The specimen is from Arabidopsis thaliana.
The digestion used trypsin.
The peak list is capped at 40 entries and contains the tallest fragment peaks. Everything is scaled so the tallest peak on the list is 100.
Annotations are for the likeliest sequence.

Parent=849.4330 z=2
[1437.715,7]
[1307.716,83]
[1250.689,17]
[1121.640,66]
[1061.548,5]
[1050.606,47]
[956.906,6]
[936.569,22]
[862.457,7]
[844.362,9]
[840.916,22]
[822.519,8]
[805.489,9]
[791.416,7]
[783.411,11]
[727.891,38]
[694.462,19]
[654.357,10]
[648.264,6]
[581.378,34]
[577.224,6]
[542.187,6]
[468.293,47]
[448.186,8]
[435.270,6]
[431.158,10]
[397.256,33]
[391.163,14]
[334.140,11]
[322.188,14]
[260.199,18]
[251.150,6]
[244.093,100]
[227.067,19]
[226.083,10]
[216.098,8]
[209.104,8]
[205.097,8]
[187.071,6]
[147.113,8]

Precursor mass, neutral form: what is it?
It is 1696.851 Da, since (m/z − 1.00728) × 2 gives that value.

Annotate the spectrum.
147.11 [y1]; 187.07 [int(GE)]; 205.10 [int(FG)]; 209.10 [int(AH)]; 216.10 [a2]; 226.08 [b2-H2O]; 227.07 [b2-NH3]; 244.09 [b2]; 251.15 [int(HL)]; 260.20 [y2]; 322.19 [int(IAH)]; 334.14 [int(FGE)]; 391.16 [b3]; 397.26 [y3]; 431.16 [b4-NH3]; 435.27 [int(IIAH)]; 448.19 [b4]; 468.29 [y4]; 577.22 [b5]; 581.38 [y5]; 648.26 [b6]; 654.36 [y12++]; 694.46 [y6]; 727.89 [y13++]; 783.41 [y14-NH3++]; 805.49 [y7-NH3]; 822.52 [y7]; 840.92 [precursor-NH3++]; 936.57 [y8]; 1050.61 [y9]; 1121.64 [y10]; 1250.69 [y11]; 1307.72 [y12]

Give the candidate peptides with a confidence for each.
- DQFGEANNQIIAHLK: 0.99

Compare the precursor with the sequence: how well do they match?
Calculated m/z 849.4339 implies an error of -1.1 ppm.

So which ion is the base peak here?
That peak, m/z 244.093, is b2: the first 2 residues (DQ), charge 1+.

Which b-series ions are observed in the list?
b2, b3, b4, b5 and b6.